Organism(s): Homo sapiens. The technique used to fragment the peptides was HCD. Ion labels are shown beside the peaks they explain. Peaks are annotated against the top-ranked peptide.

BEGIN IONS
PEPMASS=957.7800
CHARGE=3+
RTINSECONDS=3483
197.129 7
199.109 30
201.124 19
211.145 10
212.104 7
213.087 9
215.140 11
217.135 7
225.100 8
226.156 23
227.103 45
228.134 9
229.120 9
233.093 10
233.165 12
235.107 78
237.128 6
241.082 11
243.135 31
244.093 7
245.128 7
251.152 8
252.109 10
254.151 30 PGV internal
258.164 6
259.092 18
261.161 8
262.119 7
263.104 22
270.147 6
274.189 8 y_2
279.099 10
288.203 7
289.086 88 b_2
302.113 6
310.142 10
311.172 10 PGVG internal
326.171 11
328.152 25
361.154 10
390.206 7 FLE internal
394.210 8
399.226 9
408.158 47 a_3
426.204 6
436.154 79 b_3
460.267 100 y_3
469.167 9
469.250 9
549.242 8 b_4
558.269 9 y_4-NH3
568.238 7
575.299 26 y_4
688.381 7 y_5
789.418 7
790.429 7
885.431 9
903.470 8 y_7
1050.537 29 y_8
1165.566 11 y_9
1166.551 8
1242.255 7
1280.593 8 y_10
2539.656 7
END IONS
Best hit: [+42.0106]-MDFLEEPIPGVGTYDDFNTIDWVR
Estimated confidence: 0.99
Chemical formula: C131H187N29O42S | Mass error: +2.5 ppm | Intensity explained: 44% | Protein's organism: Homo sapiens | Order not fixed by the main ion series: M1-D2, E5-Y14, N18-T19, V23-R24